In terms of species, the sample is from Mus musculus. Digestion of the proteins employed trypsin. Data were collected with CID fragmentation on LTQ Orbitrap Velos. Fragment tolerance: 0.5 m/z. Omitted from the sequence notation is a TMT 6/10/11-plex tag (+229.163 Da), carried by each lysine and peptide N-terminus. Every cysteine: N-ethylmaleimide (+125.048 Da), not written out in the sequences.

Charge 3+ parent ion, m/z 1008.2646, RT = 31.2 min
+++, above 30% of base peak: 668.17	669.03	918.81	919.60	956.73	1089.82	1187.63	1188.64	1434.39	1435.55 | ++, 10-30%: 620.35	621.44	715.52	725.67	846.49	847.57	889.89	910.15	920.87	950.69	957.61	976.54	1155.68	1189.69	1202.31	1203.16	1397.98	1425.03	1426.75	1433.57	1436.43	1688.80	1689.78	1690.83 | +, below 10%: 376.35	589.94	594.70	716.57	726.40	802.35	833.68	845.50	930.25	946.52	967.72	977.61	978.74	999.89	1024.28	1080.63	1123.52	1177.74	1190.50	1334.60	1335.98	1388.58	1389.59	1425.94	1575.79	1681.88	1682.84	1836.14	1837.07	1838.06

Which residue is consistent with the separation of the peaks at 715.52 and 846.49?
The spacing of 130.97 matches methionine (M), whose residue mass is 131.04.

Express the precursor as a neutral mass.
Result 3021.772 Da; calc: (m/z − 1.00728) × 3.

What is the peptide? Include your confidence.
QKMPEDGLSEDKKPFK
Confidence: 99%
Close rivals: none close

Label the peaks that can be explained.
y1 = 376.35 | y3 = 620.35 | y5 2+ = 668.17 | b2 = 715.52 | y6 2+ = 725.67 | y13 3+ = 726.40 | y8 2+ = 833.68 | b3 = 846.49 | y9 2+ = 889.89 | y10 2+ = 918.81 | y11 2+ = 976.54 | b6 = 1187.63 | b13 2+ = 1202.31 | y5 = 1334.60 | b9-H2O = 1426.75 | b11 = 1688.80 | y10 = 1836.14 | y10 13C = 1837.07

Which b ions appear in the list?
b2, b3, b6, b11 and b13.

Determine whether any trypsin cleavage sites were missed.
2 in total, after K2 and K12.

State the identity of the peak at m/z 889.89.
The ion at m/z 889.89 is y9 2+, corresponding to the last 9 residues (LSEDKKPFK), charge 2+.